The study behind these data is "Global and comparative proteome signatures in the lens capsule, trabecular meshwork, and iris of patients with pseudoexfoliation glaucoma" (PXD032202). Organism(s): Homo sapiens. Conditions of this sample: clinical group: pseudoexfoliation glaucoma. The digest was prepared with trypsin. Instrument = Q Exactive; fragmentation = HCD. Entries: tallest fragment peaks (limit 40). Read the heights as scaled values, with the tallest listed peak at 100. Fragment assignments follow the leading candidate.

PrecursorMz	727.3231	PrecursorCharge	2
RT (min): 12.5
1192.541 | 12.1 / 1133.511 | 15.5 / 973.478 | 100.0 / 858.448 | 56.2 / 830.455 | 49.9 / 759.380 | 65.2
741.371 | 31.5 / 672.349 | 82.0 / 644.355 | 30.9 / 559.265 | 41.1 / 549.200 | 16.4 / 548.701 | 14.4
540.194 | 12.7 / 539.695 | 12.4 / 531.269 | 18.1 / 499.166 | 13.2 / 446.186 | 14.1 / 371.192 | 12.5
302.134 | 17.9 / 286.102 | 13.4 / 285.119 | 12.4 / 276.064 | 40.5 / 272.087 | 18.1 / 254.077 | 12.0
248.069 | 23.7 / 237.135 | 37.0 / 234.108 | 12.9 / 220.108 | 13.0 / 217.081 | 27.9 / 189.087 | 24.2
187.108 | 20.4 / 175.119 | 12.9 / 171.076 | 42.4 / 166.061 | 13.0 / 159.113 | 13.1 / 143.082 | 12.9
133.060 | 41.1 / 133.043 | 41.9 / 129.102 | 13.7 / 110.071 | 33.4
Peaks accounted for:
133.060 → y1 +N
234.108 → y2 +T
446.186 → b3 +C(cam)RE
559.265 → b4 +I
672.349 → b5 +L
759.380 → b6 +S
858.448 → b7 +V
973.478 → b8 +D
1133.511 → b9 +C(cam)
217.081 → y2-NH3
741.371 → b6-H2O
371.192 → b6-H2O^2+
133.043 → a1
531.269 → a4
644.355 → a5
830.455 → a7
159.113 → internal-SV-CO
171.076 → internal-ST-H2O
187.108 → internal-SV
189.087 → internal-ST
248.069 → internal-C(cam)S
276.064 → internal-DC(cam)
302.134 → internal-SVD
Top candidate: C(cam)REILSVDC(cam)STN
Probability: 99%
Other possibilities: none in contention
PTMs: carbamidomethylation on C1 and carbamidomethylation on C9; Calculated mass: 1452.6337 Da; Mass error: -1.4 ppm; Intensity explained: 75%; Backbone bonds with an ion: 9 of 11; Neutral mass: 1452.632 Da; Residues whose order the peaks leave open: C1-E3